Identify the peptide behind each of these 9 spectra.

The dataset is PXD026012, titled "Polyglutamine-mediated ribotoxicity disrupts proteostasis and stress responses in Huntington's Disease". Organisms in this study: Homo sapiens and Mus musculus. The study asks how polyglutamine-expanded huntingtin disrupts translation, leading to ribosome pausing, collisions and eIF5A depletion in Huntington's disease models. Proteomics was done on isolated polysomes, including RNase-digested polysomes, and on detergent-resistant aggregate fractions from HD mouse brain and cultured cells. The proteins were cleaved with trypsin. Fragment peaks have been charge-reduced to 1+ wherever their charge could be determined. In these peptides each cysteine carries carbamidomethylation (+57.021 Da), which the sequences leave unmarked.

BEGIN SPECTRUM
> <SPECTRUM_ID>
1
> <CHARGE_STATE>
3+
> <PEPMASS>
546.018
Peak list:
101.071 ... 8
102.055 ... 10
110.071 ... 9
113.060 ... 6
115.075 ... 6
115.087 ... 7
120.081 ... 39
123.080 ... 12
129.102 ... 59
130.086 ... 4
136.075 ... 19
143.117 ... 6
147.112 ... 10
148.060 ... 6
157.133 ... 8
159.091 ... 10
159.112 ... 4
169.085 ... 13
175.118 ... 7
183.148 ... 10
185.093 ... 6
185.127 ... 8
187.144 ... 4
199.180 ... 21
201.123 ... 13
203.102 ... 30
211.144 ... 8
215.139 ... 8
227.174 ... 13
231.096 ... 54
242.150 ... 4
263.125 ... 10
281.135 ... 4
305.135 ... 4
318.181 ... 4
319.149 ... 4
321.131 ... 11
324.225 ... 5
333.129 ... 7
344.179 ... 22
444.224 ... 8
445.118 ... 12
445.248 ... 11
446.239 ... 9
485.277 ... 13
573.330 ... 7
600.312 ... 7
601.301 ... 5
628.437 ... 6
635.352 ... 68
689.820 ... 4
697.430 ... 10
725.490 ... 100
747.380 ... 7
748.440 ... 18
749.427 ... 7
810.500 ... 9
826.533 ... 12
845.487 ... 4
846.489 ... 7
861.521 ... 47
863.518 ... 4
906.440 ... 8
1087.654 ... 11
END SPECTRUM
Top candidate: LAKPLSSLTPLILAAK - 85% / something else - 15%
Ions assigned:
y7	725.490
y1-H2O	129.102
y2-NH3	201.123
y8	826.533
b7	697.430
y1	147.112
b8	810.500
a2	157.133
b2	185.127
y6	628.437
int(PLI)	324.225
y1-NH3	130.086

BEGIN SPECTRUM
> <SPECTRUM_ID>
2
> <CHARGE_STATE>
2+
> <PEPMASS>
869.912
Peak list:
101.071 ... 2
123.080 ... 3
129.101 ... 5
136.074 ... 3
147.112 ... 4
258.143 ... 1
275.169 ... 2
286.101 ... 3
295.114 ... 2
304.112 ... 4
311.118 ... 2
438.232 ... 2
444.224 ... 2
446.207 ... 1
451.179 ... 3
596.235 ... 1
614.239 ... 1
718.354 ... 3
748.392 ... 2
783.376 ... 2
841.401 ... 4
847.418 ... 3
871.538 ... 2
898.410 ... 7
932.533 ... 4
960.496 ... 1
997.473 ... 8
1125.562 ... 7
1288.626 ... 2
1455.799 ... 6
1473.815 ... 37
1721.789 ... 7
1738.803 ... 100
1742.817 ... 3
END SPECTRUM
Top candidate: SSEFYKVTTEEYQK - 99%
Ions assigned:
prec	1738.803
y8	997.473
y9	1125.562
y7	898.410
y1-H2O	129.101
b7	841.401
y1	147.112
b3	304.112
imm. Y	136.074
b4	451.179
y11^2+	718.354
b3-H2O	286.101
y10	1288.626
y2	275.169
y3	438.232
imm. Q	101.071
b5-H2O	596.235
b5	614.239
y2-NH3	258.143

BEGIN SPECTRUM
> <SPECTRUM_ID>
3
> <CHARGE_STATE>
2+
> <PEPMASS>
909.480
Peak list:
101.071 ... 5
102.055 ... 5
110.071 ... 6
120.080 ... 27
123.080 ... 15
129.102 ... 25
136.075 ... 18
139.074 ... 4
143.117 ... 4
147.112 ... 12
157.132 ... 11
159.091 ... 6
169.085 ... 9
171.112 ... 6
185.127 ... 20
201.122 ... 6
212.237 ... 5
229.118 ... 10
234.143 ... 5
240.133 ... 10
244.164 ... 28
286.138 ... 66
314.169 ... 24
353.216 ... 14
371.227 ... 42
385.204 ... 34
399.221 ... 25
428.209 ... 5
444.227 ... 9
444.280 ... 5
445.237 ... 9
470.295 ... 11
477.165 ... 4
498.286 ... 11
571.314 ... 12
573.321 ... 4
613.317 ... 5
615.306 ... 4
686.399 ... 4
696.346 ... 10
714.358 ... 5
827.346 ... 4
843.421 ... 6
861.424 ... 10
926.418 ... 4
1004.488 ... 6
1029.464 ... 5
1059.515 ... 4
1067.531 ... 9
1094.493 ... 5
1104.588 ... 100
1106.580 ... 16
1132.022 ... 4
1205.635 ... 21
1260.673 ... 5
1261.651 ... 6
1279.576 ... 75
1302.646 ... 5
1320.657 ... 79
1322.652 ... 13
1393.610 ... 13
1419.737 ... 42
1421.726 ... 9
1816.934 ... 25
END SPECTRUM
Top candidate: LDGLVDTPTGYIESLPK - 99%
Ions assigned:
y10	1104.588
y12	1320.657
b3	286.138
a4	371.227
y13	1419.737
int(DGLV)	385.204
y2	244.164
y1-H2O	129.102
b4	399.221
y11	1205.635
imm. Y	136.075
y1	147.112
a5	470.295
b5	498.286
b7-H2O	696.346
b2	229.118
y8-NH3^2+	445.237
a2	201.122
int(GL)	171.112
y4	444.280
b6	613.317
imm. E	102.055
y12-H2O	1302.646
b7	714.358
y6	686.399
int(GL-CO)	143.117
y5	573.321

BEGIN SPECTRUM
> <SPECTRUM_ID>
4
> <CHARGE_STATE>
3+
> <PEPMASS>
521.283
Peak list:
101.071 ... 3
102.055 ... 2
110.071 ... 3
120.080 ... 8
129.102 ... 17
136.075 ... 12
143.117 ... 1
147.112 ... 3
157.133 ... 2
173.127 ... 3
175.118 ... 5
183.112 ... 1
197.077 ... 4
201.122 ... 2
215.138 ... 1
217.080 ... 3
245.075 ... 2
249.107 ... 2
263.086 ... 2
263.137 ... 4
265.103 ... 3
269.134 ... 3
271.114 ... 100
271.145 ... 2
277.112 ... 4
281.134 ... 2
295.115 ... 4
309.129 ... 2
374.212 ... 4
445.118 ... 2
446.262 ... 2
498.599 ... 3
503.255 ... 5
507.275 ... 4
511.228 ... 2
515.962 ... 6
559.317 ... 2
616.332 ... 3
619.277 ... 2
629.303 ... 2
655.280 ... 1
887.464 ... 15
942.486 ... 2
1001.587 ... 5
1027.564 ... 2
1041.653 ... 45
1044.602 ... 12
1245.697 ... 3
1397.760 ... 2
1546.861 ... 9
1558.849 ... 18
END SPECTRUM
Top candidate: YGGLKTPTQLEGAAR - 90%
Ions assigned:
imm. Y	136.075
y1	175.118
y5	503.255
y4	374.212
y6	616.332
imm. Q	101.071
imm. E	102.055
y9	942.486

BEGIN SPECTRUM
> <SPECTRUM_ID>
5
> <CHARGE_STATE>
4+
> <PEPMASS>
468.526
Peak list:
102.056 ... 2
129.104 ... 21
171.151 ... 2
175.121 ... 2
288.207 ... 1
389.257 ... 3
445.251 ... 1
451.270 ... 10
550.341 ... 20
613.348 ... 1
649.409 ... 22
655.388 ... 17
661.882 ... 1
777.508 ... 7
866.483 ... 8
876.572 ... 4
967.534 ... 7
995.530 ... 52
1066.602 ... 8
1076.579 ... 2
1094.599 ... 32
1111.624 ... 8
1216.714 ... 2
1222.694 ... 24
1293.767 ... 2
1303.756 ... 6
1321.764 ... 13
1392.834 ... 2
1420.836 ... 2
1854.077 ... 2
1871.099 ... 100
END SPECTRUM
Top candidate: KERHLLYGRPAVLYR - 90%
Ions assigned:
prec	1871.099
y4	550.341
b11	1321.764
y3	451.270
b11-H2O	1303.756
y1	175.121
a11	1293.767
b12	1420.836
a12	1392.834
imm. E	102.056

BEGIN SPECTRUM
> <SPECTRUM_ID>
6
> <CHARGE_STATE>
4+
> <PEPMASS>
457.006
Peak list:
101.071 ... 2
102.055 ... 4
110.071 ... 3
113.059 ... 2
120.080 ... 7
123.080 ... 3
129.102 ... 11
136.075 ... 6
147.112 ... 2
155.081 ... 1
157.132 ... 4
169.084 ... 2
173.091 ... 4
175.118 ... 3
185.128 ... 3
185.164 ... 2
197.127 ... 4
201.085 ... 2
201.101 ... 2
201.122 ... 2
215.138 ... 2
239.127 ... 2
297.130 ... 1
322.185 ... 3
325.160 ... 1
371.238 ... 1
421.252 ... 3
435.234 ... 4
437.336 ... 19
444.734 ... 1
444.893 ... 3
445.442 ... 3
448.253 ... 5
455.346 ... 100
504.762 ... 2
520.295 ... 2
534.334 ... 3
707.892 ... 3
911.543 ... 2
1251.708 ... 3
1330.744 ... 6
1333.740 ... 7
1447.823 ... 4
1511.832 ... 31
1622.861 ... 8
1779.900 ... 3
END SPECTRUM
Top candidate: LAEPYGKIKNYILM(ox)R - 90%
Ions assigned:
y12	1511.832
y13-H2O	1622.861
imm. Y	136.075
a2	157.132
imm. E	102.055
y3	435.234
y11^2+	707.892
b2	185.128
y10	1251.708
y1	175.118
y3-CH4SO	371.238

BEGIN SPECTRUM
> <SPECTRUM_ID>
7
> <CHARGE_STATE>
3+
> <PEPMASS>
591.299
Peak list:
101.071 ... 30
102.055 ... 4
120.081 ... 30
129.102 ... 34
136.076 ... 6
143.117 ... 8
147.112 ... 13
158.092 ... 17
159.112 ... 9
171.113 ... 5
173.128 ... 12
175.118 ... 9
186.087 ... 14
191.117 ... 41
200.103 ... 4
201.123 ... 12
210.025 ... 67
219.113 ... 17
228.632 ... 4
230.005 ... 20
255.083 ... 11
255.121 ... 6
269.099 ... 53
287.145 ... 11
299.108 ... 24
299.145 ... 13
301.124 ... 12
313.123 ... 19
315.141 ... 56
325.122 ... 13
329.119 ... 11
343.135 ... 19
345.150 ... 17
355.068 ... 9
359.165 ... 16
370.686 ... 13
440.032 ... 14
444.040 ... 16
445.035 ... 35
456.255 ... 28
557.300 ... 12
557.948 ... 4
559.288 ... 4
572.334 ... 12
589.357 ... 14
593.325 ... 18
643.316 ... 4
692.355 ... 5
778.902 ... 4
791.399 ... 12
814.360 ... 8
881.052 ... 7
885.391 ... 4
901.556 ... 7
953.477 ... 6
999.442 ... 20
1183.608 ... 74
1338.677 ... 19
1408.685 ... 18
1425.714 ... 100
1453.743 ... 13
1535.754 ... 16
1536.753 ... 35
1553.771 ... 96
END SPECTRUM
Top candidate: AFQSQRTPGNQTPSPR - 90%
Ions assigned:
y13	1425.714
y14	1553.771
a2	191.117
y14-NH3	1536.753
imm. Q	101.071
imm. F	120.081
y4	456.255
y12	1338.677
y13-NH3	1408.685
y1-NH3	158.092
b2	219.113
y14-H2O	1535.754
y5	557.300
y1	175.118
y9	953.477
y4^2+	228.632

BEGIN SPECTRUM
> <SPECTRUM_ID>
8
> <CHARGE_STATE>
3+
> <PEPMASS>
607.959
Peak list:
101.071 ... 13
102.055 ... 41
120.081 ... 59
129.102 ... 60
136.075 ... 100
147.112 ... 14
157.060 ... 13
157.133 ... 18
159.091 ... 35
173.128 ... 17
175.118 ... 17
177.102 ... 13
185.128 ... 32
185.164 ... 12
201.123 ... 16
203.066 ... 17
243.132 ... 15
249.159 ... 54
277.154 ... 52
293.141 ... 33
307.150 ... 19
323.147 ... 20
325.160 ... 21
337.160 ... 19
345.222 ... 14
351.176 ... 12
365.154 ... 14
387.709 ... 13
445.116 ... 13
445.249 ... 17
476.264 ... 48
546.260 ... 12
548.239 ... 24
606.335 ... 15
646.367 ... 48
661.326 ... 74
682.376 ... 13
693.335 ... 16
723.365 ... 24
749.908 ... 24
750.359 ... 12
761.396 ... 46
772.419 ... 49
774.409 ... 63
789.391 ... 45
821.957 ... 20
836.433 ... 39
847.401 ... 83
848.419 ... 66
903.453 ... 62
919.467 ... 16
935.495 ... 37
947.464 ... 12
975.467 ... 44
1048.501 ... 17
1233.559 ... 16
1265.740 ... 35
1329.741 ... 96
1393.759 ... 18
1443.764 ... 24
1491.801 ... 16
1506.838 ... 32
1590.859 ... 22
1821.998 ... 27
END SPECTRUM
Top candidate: DEAGRFLWPGFGENAR - 90%
Ions assigned:
y8	847.401
imm. F	120.081
a7	761.396
b7	789.391
b8	975.467
imm. E	102.055
imm. W	159.091
y1	175.118
y6	693.335
y5	546.260
y7	750.359

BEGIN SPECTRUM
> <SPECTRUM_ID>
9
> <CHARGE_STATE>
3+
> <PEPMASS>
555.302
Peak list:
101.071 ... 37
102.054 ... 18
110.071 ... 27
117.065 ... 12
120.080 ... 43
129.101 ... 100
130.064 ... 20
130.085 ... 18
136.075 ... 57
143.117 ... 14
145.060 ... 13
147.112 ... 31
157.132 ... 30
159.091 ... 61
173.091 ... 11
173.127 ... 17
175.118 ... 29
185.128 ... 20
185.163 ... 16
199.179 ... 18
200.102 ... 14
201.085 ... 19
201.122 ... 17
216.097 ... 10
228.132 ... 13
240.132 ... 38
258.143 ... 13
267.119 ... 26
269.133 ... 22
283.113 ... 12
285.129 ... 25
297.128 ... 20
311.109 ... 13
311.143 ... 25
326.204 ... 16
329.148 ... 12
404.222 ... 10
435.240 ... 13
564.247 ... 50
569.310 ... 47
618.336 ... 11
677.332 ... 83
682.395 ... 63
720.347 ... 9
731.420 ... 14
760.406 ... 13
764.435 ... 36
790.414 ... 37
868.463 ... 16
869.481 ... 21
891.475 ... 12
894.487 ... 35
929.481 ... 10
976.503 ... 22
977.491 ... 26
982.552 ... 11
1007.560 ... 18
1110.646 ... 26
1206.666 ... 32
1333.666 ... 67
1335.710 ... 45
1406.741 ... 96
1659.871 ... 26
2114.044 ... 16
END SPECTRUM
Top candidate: GSLAEAQIYLDKVEK - 99%
Ions assigned:
y1-H2O	129.101
y12	1406.741
imm. Y	136.075
y11	1335.710
b3-H2O	240.132
imm. Q	101.071
y7	894.487
y10	1206.666
y1	147.112
y1-NH3	130.085
imm. E	102.054
y8	1007.560
y6	731.420
b3	258.143
b2	145.060
a2	117.065
y5	618.336